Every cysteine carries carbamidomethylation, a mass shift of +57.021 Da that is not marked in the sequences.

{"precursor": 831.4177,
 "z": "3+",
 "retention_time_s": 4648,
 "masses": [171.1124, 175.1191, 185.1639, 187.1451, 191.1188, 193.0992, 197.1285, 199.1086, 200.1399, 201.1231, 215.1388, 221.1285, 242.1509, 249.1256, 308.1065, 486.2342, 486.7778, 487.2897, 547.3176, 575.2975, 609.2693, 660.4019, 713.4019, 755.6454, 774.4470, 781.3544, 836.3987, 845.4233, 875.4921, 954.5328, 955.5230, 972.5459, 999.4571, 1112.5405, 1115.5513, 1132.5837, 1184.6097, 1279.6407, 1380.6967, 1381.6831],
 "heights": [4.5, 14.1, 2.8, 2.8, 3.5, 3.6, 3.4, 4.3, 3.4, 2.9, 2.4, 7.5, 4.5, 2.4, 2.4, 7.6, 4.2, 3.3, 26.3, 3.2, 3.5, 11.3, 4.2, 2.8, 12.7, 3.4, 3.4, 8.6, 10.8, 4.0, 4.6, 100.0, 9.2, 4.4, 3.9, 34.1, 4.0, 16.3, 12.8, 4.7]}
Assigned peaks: 175.12 = y(1); 547.32 = y(5); 660.40 = y(6); 774.45 = y(7); 875.49 = y(8); 972.55 = y(9); 486.78 = y(9)(2+); 1132.58 = y(10); 1279.64 = y(11); 1380.70 = y(12); 609.27 = b(5); 836.40 = b(8); 999.46 = b(9); 1112.54 = b(10); 954.53 = y(9)-H2O; 955.52 = y(9)-NH3; 1115.55 = y(10)-NH3; 191.12 = a(2); 171.11 = int GL; 187.15 = int LT-CO; 197.13 = int LT-H2O; 199.11 = int PT; 200.14 = int AK; 215.14 = int LT; 308.11 = int FC
Peptide candidates: {"FAKM[+15.9949]DGLGYLTFCPTNLGTTLR": 0.99}
Formula: C111H174N28O33S2 | Monoisotopic mass: 2491.2240 Da | Error: +2.9 ppm | Share of listed intensity explained: 82% | From protein: Arginine kinase (DPMN_045310, A0A9D4I1A3) | Observed mass: 2491.231 Da

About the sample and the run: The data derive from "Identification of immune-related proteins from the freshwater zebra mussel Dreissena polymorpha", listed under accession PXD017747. Organism(s): Dreissena polymorpha. The proteins were cleaved with trypsin. Acquired on Q Exactive HF.